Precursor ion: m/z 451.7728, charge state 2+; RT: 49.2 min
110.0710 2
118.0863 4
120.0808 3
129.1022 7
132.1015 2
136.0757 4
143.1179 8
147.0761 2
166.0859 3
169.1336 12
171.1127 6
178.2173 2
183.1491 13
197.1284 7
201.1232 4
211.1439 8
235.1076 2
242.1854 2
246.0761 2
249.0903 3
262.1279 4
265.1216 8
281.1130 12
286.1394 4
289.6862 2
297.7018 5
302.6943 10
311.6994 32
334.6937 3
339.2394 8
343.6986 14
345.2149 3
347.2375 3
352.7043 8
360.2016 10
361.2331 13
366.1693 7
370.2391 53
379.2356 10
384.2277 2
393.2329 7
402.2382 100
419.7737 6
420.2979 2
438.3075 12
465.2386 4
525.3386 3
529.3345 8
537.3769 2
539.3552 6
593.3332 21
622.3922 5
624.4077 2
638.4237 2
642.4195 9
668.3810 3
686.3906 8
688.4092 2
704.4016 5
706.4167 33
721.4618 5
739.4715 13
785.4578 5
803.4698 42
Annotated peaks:
* 118.0863 = y1 +V
* 265.1216 = y2 +M[Oxidation]
* 366.1693 = y3 +T
* 465.2386 = y4 +V
* 593.3332 = y5 +K
* 706.4167 = y6 +L
* 803.4698 = y7 +P
* 402.2382 = y7^2
* 197.1284 = b2 +VP
* 438.3075 = b4 +LK
* 537.3769 = b5 +V
* 638.4237 = b6 +T
* 785.4578 = b7 +M[Oxidation]
* 393.2329 = b7^2
* 201.1232 = y2-CH4SO
* 529.3345 = y5-CH4SO
* 642.4195 = y6-CH4SO
* 688.4092 = y6-H2O
* 739.4715 = y7-CH4SO
* 370.2391 = y7-CH4SO^2
* 420.2979 = b4-H2O
* 211.1439 = b4-NH3^2
* 721.4618 = b7-CH4SO
* 384.2277 = b7-H2O^2
* 169.1336 = a2
* 419.7737 = precursor-CH4SO^2
* 242.1854 = internal-LK
* 249.0903 = internal-TM[Oxidation]
* 339.2394 = internal-PLK
* 539.3552 = internal-PLKVT
* 686.3906 = internal-PLKVTM[Oxidation]
Candidate: VPLKVTM[Oxidation]V
Reliability: almost certain
Cleavages seen: 7 of 7
Source protein: Phosphatidylinositol 4-phosphate 3-kinase C2 domain-containing subunit alpha (PIK3C2A, O00443)
Protein positions: 1117-1124
Observed mass: 901.531 Da

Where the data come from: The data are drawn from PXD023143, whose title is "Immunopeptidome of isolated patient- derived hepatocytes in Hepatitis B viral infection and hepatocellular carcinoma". Sample source (organism): Homo sapiens. The sample: extract: HLA-I bound peptides (immunoprecipitation). These are peptides measured without any protease digest. For these measurements the instrument was Orbitrap Fusion Lumos and fragmentation was done by HCD.